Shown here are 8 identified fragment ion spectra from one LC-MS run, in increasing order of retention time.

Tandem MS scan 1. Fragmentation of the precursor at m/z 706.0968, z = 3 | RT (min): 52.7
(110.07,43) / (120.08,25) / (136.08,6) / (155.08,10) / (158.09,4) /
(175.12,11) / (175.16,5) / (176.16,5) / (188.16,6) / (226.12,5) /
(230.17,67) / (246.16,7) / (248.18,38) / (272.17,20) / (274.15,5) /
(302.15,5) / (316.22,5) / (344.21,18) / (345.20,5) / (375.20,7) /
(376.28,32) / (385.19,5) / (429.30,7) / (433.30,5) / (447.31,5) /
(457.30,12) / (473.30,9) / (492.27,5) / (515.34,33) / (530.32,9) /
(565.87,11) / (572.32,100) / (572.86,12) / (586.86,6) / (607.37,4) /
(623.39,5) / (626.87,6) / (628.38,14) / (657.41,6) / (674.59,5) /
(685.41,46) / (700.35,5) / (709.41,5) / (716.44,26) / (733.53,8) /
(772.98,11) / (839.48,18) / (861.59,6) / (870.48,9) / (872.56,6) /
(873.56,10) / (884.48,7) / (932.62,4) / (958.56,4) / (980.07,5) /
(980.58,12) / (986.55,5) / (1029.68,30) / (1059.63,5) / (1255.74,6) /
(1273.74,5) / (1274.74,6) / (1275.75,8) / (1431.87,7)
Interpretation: (+229.16)-NLDLPGFTPAQK(+229.16)K(+229.16)
Probability: 0.99
Assignments:
(110.07,43) [?] / (120.08,25) [Imm-F] / (136.08,6) [?] / (155.08,10) [internal PG] / (158.09,4) [?] /
(175.12,11) [?] / (175.16,5) [?] / (176.16,5) [?] / (188.16,6) [?] / (226.12,5) [?] /
(230.17,67) [whole tag] / (246.16,7) [?] / (248.18,38) [?] / (272.17,20) [?] / (274.15,5) [?] /
(302.15,5) [internal PGF] / (316.22,5) [a1] / (344.21,18) [b1] / (345.20,5) [?] / (375.20,7) [?] /
(376.28,32) [y1] / (385.19,5) [?] / (429.30,7) [a2] / (433.30,5) [?] / (447.31,5) [?] /
(457.30,12) [b2] / (473.30,9) [?] / (492.27,5) [?] / (515.34,33) [y5^2] / (530.32,9) [?] /
(565.87,11) [y6^2] / (572.32,100) [b3] / (572.86,12) [?] / (586.86,6) [?] / (607.37,4) [?] /
(623.39,5) [?] / (626.87,6) [?] / (628.38,14) [?] / (657.41,6) [a4] / (674.59,5) [?] /
(685.41,46) [b4] / (700.35,5) [?] / (709.41,5) [?] / (716.44,26) [y9^2] / (733.53,8) [y2] /
(772.98,11) [y10^2] / (839.48,18) [b6] / (861.59,6) [y3] / (870.48,9) [?] / (872.56,6) [?] /
(873.56,10) [?] / (884.48,7) [?] / (932.62,4) [y4] / (958.56,4) [a7] / (980.07,5) [?] /
(980.58,12) [?] / (986.55,5) [b7] / (1029.68,30) [y5] / (1059.63,5) [?] / (1255.74,6) [?] /
(1273.74,5) [?] / (1274.74,6) [?] / (1275.75,8) [?] / (1431.87,7) [y9]

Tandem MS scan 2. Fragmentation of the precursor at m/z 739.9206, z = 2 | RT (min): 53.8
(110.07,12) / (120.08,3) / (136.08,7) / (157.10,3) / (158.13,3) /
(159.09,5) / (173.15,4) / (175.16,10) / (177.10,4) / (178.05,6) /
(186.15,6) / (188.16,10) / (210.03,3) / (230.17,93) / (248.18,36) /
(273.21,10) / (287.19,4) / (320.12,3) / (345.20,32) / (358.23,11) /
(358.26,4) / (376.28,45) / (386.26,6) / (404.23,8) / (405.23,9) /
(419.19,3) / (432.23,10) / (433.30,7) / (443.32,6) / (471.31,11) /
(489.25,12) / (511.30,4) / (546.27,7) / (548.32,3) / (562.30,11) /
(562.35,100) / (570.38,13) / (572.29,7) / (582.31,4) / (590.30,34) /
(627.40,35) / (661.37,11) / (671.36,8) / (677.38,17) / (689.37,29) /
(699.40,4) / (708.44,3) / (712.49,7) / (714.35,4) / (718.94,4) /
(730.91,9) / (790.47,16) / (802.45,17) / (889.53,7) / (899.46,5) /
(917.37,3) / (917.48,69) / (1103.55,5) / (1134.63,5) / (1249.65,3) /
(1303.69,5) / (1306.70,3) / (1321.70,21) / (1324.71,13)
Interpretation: (+229.16)-DSGTVLDWK(+229.16)
Probability: 0.90
Assignments:
(110.07,12) [?] / (120.08,3) [?] / (136.08,7) [?] / (157.10,3) [?] / (158.13,3) [?] /
(159.09,5) [Imm-W] / (173.15,4) [?] / (175.16,10) [?] / (177.10,4) [?] / (178.05,6) [?] /
(186.15,6) [?] / (188.16,10) [?] / (210.03,3) [?] / (230.17,93) [whole tag] / (248.18,36) [?] /
(273.21,10) [?] / (287.19,4) [?] / (320.12,3) [?] / (345.20,32) [b1] / (358.23,11) [?] /
(358.26,4) [y1-18] / (376.28,45) [y1] / (386.26,6) [?] / (404.23,8) [a2] / (405.23,9) [?] /
(419.19,3) [?] / (432.23,10) [b2] / (433.30,7) [?] / (443.32,6) [?] / (471.31,11) [?] /
(489.25,12) [b3] / (511.30,4) [?] / (546.27,7) [?] / (548.32,3) [?] / (562.30,11) [a4] /
(562.35,100) [y2] / (570.38,13) [?] / (572.29,7) [b4-18] / (582.31,4) [?] / (590.30,34) [b4] /
(627.40,35) [?] / (661.37,11) [a5] / (671.36,8) [b5-18] / (677.38,17) [y3] / (689.37,29) [b5] /
(699.40,4) [?] / (708.44,3) [?] / (712.49,7) [?] / (714.35,4) [?] / (718.94,4) [?] /
(730.91,9) [precursor-18^2] / (790.47,16) [y4] / (802.45,17) [b6] / (889.53,7) [y5] / (899.46,5) [b7-18] /
(917.37,3) [?] / (917.48,69) [b7] / (1103.55,5) [b8] / (1134.63,5) [y8] / (1249.65,3) [?] /
(1303.69,5) [?] / (1306.70,3) [?] / (1321.70,21) [?] / (1324.71,13) [?]

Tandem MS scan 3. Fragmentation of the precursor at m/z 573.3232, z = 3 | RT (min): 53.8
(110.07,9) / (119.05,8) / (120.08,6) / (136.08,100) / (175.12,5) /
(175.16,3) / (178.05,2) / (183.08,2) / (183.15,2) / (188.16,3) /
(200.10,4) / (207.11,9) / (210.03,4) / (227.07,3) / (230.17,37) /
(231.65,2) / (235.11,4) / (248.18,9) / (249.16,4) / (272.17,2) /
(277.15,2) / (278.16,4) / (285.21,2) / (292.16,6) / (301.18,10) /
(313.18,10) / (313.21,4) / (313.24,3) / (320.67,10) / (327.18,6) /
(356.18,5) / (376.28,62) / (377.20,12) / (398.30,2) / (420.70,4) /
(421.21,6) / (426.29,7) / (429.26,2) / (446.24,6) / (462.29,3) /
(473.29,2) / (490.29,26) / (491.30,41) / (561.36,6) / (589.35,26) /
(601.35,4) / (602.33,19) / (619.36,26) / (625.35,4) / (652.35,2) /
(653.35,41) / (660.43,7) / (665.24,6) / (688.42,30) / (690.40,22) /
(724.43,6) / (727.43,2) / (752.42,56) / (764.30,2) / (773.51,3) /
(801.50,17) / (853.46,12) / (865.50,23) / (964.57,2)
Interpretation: (+229.16)-M(+15.99)LYVIYAQDK(+229.16)
Probability: 0.99
Assignments:
(110.07,9) [?] / (119.05,8) [?] / (120.08,6) [?] / (136.08,100) [Imm-Y] / (175.12,5) [?] /
(175.16,3) [?] / (178.05,2) [?] / (183.08,2) [?] / (183.15,2) [?] / (188.16,3) [?] /
(200.10,4) [internal AQ] / (207.11,9) [internal YA-28] / (210.03,4) [?] / (227.07,3) [?] / (230.17,37) [whole tag] /
(231.65,2) [?] / (235.11,4) [internal YA] / (248.18,9) [?] / (249.16,4) [internal LY-28] / (272.17,2) [?] /
(277.15,2) [internal LY] / (278.16,4) [?] / (285.21,2) [?] / (292.16,6) [?] / (301.18,10) [y3-18^2] /
(313.18,10) [?] / (313.21,4) [?] / (313.24,3) [?] / (320.67,10) [?] / (327.18,6) [?] /
(356.18,5) [?] / (376.28,62) [y1] / (377.20,12) [b1] / (398.30,2) [?] / (420.70,4) [?] /
(421.21,6) [?] / (426.29,7) [b2-64] / (429.26,2) [?] / (446.24,6) [?] / (462.29,3) [a2] /
(473.29,2) [y2-18] / (490.29,26) [b2] / (491.30,41) [y2] / (561.36,6) [?] / (589.35,26) [b3-64] /
(601.35,4) [y3-18] / (602.33,19) [y3-17] / (619.36,26) [y3] / (625.35,4) [a3] / (652.35,2) [?] /
(653.35,41) [b3] / (660.43,7) [?] / (665.24,6) [?] / (688.42,30) [b4-64] / (690.40,22) [y4] /
(724.43,6) [a4] / (727.43,2) [?] / (752.42,56) [b4] / (764.30,2) [?] / (773.51,3) [?] /
(801.50,17) [b5-64] / (853.46,12) [y5] / (865.50,23) [b5] / (964.57,2) [b6-64]

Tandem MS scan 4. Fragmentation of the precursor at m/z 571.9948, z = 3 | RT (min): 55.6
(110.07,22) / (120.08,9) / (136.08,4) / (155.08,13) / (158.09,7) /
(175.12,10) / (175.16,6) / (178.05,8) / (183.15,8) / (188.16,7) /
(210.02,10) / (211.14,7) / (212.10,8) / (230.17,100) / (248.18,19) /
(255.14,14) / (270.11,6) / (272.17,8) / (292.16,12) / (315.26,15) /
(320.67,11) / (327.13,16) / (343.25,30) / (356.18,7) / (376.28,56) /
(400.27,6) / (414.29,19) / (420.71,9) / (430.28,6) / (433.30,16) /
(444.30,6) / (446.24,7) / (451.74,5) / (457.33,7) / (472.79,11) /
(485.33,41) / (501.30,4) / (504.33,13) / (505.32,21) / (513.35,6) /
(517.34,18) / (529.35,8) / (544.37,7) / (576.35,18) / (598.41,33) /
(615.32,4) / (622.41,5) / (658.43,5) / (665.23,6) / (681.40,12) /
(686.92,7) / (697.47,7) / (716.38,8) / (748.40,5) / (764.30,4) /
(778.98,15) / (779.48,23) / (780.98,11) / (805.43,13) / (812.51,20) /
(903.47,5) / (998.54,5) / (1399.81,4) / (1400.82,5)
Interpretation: (+229.16)-LAALVDPGGDAEK(+229.16)
Probability: 0.90
Assignments:
(110.07,22) [?] / (120.08,9) [?] / (136.08,4) [?] / (155.08,13) [?] / (158.09,7) [?] /
(175.12,10) [?] / (175.16,6) [?] / (178.05,8) [?] / (183.15,8) [?] / (188.16,7) [?] /
(210.02,10) [?] / (211.14,7) [?] / (212.10,8) [internal PGG] / (230.17,100) [whole tag] / (248.18,19) [?] /
(255.14,14) [?] / (270.11,6) [internal DPG] / (272.17,8) [?] / (292.16,12) [?] / (315.26,15) [a1] /
(320.67,11) [?] / (327.13,16) [internal DPGG] / (343.25,30) [b1] / (356.18,7) [?] / (376.28,56) [y1] /
(400.27,6) [?] / (414.29,19) [b2] / (420.71,9) [?] / (430.28,6) [?] / (433.30,16) [?] /
(444.30,6) [?] / (446.24,7) [?] / (451.74,5) [y7^2] / (457.33,7) [?] / (472.79,11) [?] /
(485.33,41) [b3] / (501.30,4) [?] / (504.33,13) [?] / (505.32,21) [y2] / (513.35,6) [?] /
(517.34,18) [?] / (529.35,8) [?] / (544.37,7) [?] / (576.35,18) [y3] / (598.41,33) [b4] /
(615.32,4) [?] / (622.41,5) [?] / (658.43,5) [?] / (665.23,6) [?] / (681.40,12) [?] /
(686.92,7) [?] / (697.47,7) [b5] / (716.38,8) [?] / (748.40,5) [y5] / (764.30,4) [?] /
(778.98,15) [?] / (779.48,23) [?] / (780.98,11) [?] / (805.43,13) [y6] / (812.51,20) [b6] /
(903.47,5) [?] / (998.54,5) [?] / (1399.81,4) [?] / (1400.82,5) [?]

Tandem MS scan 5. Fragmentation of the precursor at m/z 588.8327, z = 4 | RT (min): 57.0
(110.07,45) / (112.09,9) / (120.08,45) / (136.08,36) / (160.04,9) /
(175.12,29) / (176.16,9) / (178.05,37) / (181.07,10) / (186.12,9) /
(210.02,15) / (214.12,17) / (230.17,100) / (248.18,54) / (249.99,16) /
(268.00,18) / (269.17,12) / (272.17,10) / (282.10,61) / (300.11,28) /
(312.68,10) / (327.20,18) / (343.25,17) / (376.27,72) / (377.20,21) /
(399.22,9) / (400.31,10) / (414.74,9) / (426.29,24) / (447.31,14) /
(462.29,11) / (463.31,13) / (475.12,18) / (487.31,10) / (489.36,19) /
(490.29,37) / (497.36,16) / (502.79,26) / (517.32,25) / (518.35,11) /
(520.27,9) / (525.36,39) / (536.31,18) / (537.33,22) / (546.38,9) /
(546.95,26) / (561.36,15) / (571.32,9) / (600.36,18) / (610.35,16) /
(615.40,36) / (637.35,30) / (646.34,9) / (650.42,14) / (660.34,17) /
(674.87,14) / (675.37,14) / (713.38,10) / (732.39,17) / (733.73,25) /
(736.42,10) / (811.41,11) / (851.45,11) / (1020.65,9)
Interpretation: (+229.16)-IVSRFGDEGEYRVPAAK(+229.16)
Probability: 0.99
Assignments:
(110.07,45) [?] / (112.09,9) [Imm-R-17] / (120.08,45) [Imm-F] / (136.08,36) [Imm-Y] / (160.04,9) [?] /
(175.12,29) [?] / (176.16,9) [?] / (178.05,37) [?] / (181.07,10) [?] / (186.12,9) [?] /
(210.02,15) [?] / (214.12,17) [?] / (230.17,100) [whole tag] / (248.18,54) [?] / (249.99,16) [?] /
(268.00,18) [?] / (269.17,12) [?] / (272.17,10) [?] / (282.10,61) [?] / (300.11,28) [?] /
(312.68,10) [?] / (327.20,18) [?] / (343.25,17) [b1] / (376.27,72) [y1] / (377.20,21) [?] /
(399.22,9) [?] / (400.31,10) [?] / (414.74,9) [?] / (426.29,24) [?] / (447.31,14) [y2] /
(462.29,11) [?] / (463.31,13) [?] / (475.12,18) [?] / (487.31,10) [?] / (489.36,19) [?] /
(490.29,37) [?] / (497.36,16) [?] / (502.79,26) [b7^2] / (517.32,25) [y7^2] / (518.35,11) [y3] /
(520.27,9) [?] / (525.36,39) [?] / (536.31,18) [?] / (537.33,22) [?] / (546.38,9) [?] /
(546.95,26) [b12^3] / (561.36,15) [?] / (571.32,9) [?] / (600.36,18) [?] / (610.35,16) [y9^2] /
(615.40,36) [y4] / (637.35,30) [?] / (646.34,9) [?] / (650.42,14) [?] / (660.34,17) [b10^2] /
(674.87,14) [y10^2] / (675.37,14) [y10^2 iso1] / (713.38,10) [?] / (732.39,17) [y11^2] / (733.73,25) [?] /
(736.42,10) [?] / (811.41,11) [b12-17^2] / (851.45,11) [?] / (1020.65,9) [?]

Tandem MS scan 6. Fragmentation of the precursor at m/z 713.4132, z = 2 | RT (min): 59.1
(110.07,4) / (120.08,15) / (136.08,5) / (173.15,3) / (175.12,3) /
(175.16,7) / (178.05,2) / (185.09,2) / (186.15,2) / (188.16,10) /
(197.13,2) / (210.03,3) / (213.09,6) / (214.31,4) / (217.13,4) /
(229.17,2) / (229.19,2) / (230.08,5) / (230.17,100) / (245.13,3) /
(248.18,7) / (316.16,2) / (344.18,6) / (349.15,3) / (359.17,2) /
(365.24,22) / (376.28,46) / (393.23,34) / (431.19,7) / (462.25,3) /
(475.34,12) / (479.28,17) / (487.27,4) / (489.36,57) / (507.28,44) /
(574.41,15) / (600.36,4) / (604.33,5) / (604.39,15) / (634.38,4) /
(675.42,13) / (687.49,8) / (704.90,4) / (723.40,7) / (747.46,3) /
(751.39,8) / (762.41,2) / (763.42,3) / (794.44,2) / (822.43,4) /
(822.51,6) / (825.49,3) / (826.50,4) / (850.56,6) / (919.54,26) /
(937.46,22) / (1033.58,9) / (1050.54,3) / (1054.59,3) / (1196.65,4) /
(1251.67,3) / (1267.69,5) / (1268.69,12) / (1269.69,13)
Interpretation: (+229.16)-YNPFADLK(+229.16)
Probability: 0.99
Assignments:
(110.07,4) [?] / (120.08,15) [Imm-F] / (136.08,5) [Imm-Y] / (173.15,3) [?] / (175.12,3) [?] /
(175.16,7) [?] / (178.05,2) [?] / (185.09,2) [?] / (186.15,2) [?] / (188.16,10) [?] /
(197.13,2) [?] / (210.03,3) [?] / (213.09,6) [?] / (214.31,4) [?] / (217.13,4) [internal PF-28] /
(229.17,2) [?] / (229.19,2) [?] / (230.08,5) [?] / (230.17,100) [whole tag] / (245.13,3) [internal PF] /
(248.18,7) [?] / (316.16,2) [internal PFA] / (344.18,6) [?] / (349.15,3) [?] / (359.17,2) [internal NPF] /
(365.24,22) [a1] / (376.28,46) [y1] / (393.23,34) [b1] / (431.19,7) [internal PFAD] / (462.25,3) [?] /
(475.34,12) [?] / (479.28,17) [a2] / (487.27,4) [?] / (489.36,57) [y2] / (507.28,44) [b2] /
(574.41,15) [?] / (600.36,4) [?] / (604.33,5) [b3] / (604.39,15) [y3] / (634.38,4) [?] /
(675.42,13) [y4] / (687.49,8) [?] / (704.90,4) [precursor-17^2] / (723.40,7) [a4] / (747.46,3) [?] /
(751.39,8) [b4] / (762.41,2) [?] / (763.42,3) [?] / (794.44,2) [a5] / (822.43,4) [b5] /
(822.51,6) [?] / (825.49,3) [?] / (826.50,4) [?] / (850.56,6) [?] / (919.54,26) [y6] /
(937.46,22) [b6] / (1033.58,9) [y7] / (1050.54,3) [b7] / (1054.59,3) [?] / (1196.65,4) [?] /
(1251.67,3) [?] / (1267.69,5) [?] / (1268.69,12) [?] / (1269.69,13) [?]

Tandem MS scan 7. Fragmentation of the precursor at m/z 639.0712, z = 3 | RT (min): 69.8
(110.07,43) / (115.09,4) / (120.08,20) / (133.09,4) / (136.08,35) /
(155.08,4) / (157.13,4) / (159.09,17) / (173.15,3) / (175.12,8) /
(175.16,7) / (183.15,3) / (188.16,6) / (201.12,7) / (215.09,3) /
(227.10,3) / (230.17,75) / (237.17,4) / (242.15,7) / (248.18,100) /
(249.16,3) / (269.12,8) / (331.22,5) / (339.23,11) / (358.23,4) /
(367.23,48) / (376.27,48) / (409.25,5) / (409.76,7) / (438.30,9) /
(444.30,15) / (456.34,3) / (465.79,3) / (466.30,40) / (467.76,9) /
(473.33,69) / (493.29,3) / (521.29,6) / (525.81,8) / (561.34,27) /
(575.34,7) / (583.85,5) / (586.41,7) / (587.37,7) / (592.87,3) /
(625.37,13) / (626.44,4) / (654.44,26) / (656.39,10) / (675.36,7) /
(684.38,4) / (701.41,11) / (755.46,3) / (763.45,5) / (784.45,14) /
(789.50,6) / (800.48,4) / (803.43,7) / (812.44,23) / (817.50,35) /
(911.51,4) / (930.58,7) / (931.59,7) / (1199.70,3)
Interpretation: (+229.16)-TLPLYLQASLLPK(+229.16)
Probability: 0.99
Assignments:
(110.07,43) [?] / (115.09,4) [?] / (120.08,20) [?] / (133.09,4) [?] / (136.08,35) [Imm-Y] /
(155.08,4) [?] / (157.13,4) [?] / (159.09,17) [?] / (173.15,3) [?] / (175.12,8) [?] /
(175.16,7) [?] / (183.15,3) [?] / (188.16,6) [?] / (201.12,7) [?] / (215.09,3) [?] /
(227.10,3) [?] / (230.17,75) [whole tag] / (237.17,4) [y2^2] / (242.15,7) [?] / (248.18,100) [?] /
(249.16,3) [?] / (269.12,8) [?] / (331.22,5) [b1] / (339.23,11) [?] / (358.23,4) [?] /
(367.23,48) [?] / (376.27,48) [y1] / (409.25,5) [?] / (409.76,7) [?] / (438.30,9) [?] /
(444.30,15) [b2] / (456.34,3) [?] / (465.79,3) [?] / (466.30,40) [?] / (467.76,9) [?] /
(473.33,69) [y2] / (493.29,3) [?] / (521.29,6) [?] / (525.81,8) [?] / (561.34,27) [?] /
(575.34,7) [?] / (583.85,5) [?] / (586.41,7) [y3] / (587.37,7) [?] / (592.87,3) [?] /
(625.37,13) [?] / (626.44,4) [a4] / (654.44,26) [b4] / (656.39,10) [?] / (675.36,7) [?] /
(684.38,4) [?] / (701.41,11) [?] / (755.46,3) [?] / (763.45,5) [?] / (784.45,14) [?] /
(789.50,6) [a5] / (800.48,4) [?] / (803.43,7) [?] / (812.44,23) [?] / (817.50,35) [b5] /
(911.51,4) [?] / (930.58,7) [b6] / (931.59,7) [b6 iso1] / (1199.70,3) [?]

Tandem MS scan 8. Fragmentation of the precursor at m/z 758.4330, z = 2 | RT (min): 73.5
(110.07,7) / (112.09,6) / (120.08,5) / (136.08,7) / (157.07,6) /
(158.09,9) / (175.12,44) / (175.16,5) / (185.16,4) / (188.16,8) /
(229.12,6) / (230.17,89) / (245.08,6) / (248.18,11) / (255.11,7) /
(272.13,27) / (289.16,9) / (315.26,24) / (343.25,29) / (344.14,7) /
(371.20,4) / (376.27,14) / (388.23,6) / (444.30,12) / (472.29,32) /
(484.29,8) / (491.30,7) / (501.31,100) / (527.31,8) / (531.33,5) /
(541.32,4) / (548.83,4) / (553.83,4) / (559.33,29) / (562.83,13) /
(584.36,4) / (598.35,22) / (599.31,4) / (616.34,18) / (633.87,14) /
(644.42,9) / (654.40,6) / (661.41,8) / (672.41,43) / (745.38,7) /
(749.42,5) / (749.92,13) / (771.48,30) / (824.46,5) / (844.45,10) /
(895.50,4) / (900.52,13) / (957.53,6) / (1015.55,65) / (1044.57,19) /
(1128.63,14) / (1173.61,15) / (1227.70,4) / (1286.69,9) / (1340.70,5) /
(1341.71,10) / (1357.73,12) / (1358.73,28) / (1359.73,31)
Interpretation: (+229.16)-LESLVEDLVNR
Probability: 0.99
Assignments:
(110.07,7) [?] / (112.09,6) [Imm-R-17] / (120.08,5) [?] / (136.08,7) [?] / (157.07,6) [?] /
(158.09,9) [y1-17] / (175.12,44) [y1] / (175.16,5) [?] / (185.16,4) [?] / (188.16,8) [?] /
(229.12,6) [internal VE] / (230.17,89) [whole tag] / (245.08,6) [internal ED] / (248.18,11) [?] / (255.11,7) [?] /
(272.13,27) [y2-17] / (289.16,9) [y2] / (315.26,24) [a1] / (343.25,29) [b1] / (344.14,7) [internal VED] /
(371.20,4) [y3-17] / (376.27,14) [?] / (388.23,6) [y3] / (444.30,12) [a2] / (472.29,32) [b2] /
(484.29,8) [y4-17] / (491.30,7) [?] / (501.31,100) [y4] / (527.31,8) [?] / (531.33,5) [a3] /
(541.32,4) [b3-18] / (548.83,4) [?] / (553.83,4) [?] / (559.33,29) [b3] / (562.83,13) [?] /
(584.36,4) [?] / (598.35,22) [?] / (599.31,4) [y5-17] / (616.34,18) [y5] / (633.87,14) [?] /
(644.42,9) [a4] / (654.40,6) [b4-18] / (661.41,8) [?] / (672.41,43) [b4] / (745.38,7) [y6] /
(749.42,5) [precursor-18^2] / (749.92,13) [precursor-17^2] / (771.48,30) [b5] / (824.46,5) [?] / (844.45,10) [y7] /
(895.50,4) [?] / (900.52,13) [b6] / (957.53,6) [y8] / (1015.55,65) [b7] / (1044.57,19) [y9] /
(1128.63,14) [b8] / (1173.61,15) [y10] / (1227.70,4) [b9] / (1286.69,9) [?] / (1340.70,5) [?] /
(1341.71,10) [?] / (1357.73,12) [?] / (1358.73,28) [?] / (1359.73,31) [?]

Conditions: The digesting enzyme was trypsin.